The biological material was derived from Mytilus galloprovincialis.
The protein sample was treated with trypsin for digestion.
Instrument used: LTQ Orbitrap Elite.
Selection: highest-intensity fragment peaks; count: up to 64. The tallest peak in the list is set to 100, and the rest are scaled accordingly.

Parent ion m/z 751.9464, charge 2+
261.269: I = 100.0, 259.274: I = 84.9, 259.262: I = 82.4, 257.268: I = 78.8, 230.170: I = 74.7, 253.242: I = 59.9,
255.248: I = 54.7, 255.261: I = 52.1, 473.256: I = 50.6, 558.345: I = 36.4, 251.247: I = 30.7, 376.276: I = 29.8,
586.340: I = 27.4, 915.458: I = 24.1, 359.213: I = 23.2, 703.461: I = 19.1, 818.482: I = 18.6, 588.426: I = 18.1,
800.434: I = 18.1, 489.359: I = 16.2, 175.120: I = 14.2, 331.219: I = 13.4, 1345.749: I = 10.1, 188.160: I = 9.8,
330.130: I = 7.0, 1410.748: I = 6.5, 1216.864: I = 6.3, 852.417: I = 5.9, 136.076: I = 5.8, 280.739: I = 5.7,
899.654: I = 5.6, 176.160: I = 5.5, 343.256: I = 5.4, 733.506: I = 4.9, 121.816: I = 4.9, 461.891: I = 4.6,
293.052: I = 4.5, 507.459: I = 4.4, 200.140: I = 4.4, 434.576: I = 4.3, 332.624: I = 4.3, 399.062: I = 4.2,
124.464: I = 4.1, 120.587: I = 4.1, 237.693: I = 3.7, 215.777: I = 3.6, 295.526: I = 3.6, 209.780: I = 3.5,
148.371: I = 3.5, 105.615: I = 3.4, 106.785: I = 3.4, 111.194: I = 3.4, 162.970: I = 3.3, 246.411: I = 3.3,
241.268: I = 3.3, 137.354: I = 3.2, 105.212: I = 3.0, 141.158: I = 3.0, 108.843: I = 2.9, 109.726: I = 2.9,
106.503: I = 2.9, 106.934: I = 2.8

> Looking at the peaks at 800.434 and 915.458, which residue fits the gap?
The residue mass of aspartate (D) is 115.027, which matches the gap of 115.024.

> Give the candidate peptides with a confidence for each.
1) (tmt)-ENIVN(deam)DVIK(tmt) (firm)

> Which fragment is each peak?
whole tag 230.17; internal VN(deam)D 330.13; a1 331.22; b1 359.21; y1 376.28; b2 473.26; y2 489.36; a3 558.35; b3 586.34; y3 588.43; y4 703.46; b5 800.43; y5 818.48; b6 915.46

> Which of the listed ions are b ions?
b1, b2, b3, b5 and b6.

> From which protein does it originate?
TNF receptor-associated protein 1 (MGAL_10B034574, A0A8B6D8J9), residues 546 to 554; it is shared, with other genes numbering 1.

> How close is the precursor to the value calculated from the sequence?
The error is +1.7 ppm, given a calculated m/z of 751.9452.